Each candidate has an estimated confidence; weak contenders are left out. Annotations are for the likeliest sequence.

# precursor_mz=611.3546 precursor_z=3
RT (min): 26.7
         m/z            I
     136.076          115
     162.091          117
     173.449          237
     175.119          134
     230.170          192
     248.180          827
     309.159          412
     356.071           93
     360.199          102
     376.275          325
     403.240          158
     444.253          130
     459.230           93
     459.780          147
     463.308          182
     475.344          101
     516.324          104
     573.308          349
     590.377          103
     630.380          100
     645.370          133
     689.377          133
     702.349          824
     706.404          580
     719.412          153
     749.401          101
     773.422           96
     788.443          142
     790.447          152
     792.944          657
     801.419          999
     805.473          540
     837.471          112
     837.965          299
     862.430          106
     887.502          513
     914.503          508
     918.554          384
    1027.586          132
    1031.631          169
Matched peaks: none made
Suggested sequence: no peptide assigned

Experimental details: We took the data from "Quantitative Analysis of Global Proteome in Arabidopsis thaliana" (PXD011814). The sample derives from Arabidopsis thaliana. Sample conditions: material: seedling. Proteins were proteolysed with trypsin. Instrument: Q Exactive; fragmentation: HCD.